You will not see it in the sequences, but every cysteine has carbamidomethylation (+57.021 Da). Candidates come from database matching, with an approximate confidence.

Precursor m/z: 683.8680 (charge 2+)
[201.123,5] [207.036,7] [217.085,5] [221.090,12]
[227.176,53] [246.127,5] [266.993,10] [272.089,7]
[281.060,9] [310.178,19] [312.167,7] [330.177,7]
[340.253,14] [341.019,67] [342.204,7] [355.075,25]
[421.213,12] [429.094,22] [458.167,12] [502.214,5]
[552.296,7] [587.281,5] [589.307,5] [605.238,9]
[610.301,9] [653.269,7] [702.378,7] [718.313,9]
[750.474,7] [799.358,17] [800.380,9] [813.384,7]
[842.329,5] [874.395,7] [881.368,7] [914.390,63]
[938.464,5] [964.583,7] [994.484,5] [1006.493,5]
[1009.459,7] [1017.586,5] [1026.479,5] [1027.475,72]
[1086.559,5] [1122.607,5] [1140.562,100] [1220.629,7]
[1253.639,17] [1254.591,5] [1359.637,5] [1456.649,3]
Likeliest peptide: IILLDCSLEYK (prob. 0.99)
Theoretical neutral mass: 1365.7214 Da; Precursor error: +0.0 ppm; Cleavages seen: 8 of 10; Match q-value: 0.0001; Measured neutral mass: 1365.721 Da; Order not fixed by the main ion series: C6-S7, L8-E9
Annotated peaks: 201.123 = int SL; 227.176 = b(2); 310.178 = y(2); 340.253 = b(3); 342.204 = int LLD; 421.213 = y(3)-H2O; 552.296 = y(4); 799.358 = y(6); 914.390 = y(7); 1009.459 = y(8)-H2O; 1027.475 = y(8); 1140.562 = y(9); 1220.629 = b(10); 1253.639 = y(10)

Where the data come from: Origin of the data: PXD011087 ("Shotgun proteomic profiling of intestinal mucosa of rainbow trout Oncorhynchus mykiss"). Sample from Oncorhynchus mykiss. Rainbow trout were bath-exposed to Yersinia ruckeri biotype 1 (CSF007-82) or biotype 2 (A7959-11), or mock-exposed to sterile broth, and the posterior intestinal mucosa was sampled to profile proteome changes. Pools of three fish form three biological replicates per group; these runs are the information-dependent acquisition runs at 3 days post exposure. Recorded for this sample: material: posterior intestinal mucosa; treatment: mock exposure (sterile tryptic soya broth); time: 3 days post exposure; extract: FASP tryptic digest. Proteolysis was carried out with trypsin. Acquisition was done on TripleTOF 5600.